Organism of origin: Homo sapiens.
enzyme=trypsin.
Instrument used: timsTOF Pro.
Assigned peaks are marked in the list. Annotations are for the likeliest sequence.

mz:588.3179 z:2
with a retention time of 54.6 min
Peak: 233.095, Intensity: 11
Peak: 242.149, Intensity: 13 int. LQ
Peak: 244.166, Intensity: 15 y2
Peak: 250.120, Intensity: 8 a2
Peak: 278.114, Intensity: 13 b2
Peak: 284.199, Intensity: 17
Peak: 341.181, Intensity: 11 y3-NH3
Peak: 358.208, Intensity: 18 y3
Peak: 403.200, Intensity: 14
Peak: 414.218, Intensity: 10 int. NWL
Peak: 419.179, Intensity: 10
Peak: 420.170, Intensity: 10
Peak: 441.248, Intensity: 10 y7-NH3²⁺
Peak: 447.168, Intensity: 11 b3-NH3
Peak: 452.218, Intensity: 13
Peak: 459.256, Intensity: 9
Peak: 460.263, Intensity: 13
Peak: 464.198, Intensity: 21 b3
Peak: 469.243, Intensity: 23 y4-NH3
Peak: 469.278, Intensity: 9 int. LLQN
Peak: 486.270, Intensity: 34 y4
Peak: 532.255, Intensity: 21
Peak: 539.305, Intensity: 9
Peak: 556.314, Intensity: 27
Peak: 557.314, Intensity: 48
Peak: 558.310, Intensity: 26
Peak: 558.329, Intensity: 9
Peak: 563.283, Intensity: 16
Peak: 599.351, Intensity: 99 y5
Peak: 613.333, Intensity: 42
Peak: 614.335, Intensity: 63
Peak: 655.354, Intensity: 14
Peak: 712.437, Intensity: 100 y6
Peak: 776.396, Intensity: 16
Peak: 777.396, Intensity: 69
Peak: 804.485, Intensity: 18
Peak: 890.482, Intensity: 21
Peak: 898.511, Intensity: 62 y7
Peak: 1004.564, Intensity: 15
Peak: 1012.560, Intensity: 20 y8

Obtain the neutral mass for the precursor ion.
A neutral mass of 1174.621 Da follows from (m/z − 1.00728) × 2.

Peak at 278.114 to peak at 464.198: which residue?
Gap 186.084: tryptophan (W), residue mass 186.079.

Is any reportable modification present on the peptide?
Negative.

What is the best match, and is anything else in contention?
{"YNWLLQNPK": 0.99}

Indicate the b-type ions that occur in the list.
b2 and b3.

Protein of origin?
Auxilin (DNAJC6, O75061), residues 149 to 157.